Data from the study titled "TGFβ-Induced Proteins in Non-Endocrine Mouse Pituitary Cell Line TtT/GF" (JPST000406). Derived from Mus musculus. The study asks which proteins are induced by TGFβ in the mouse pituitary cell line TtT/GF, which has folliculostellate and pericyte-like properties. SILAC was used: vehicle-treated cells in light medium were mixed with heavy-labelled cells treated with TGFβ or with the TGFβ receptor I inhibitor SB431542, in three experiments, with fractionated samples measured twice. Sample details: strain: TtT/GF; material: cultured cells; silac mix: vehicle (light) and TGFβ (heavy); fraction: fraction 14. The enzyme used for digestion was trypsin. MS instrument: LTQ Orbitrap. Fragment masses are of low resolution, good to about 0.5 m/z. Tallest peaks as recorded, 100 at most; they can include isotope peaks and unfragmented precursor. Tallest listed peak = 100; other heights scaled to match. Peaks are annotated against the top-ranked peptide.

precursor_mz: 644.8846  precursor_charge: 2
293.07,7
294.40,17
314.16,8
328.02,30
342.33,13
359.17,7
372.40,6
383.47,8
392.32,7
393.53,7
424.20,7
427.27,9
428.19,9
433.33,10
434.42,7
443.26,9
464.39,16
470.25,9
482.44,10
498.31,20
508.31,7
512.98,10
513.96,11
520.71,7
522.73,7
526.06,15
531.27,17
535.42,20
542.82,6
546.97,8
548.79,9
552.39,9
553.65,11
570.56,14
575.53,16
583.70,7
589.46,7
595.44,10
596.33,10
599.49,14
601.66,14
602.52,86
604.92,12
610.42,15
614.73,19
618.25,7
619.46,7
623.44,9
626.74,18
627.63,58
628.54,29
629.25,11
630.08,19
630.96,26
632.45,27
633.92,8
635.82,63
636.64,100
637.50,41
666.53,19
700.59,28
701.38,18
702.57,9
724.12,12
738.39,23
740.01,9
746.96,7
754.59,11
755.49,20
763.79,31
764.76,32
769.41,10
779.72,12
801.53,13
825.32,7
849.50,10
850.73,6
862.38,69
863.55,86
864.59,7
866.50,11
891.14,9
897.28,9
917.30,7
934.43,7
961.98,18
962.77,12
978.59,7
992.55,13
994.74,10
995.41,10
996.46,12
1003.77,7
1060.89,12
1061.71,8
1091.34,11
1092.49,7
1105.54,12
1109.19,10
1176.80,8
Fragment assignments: 294.40 (y2); 464.39 (y4); 535.42 (y5); 763.79 (y7); 862.38 (y8); 1060.89 (y10); 328.02 (b3); 427.27 (b4); 754.59 (b7); 508.31 (b5-18); 623.44 (b6-17); 978.59 (b10-17); 635.82 (precursor-18^2+); 1061.71 (y10 iso1)
Shortlist:
1. IDVVVNNAGILR(+6.02), 99%
Mods: a heavy SILAC label on R12
Elemental formula: C50[13C]6H99N17O17
Monoisotopic mass: 1287.7606 Da
Explained intensity: 19%
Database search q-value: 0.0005
Source protein: Peroxisomal multifunctional enzyme type 2 (Hsd17b4, P51660)
Species: Mus musculus
Neutral mass: 1287.755 Da
Stretches of unproven order: I1-D2, G9-I10, L11-R12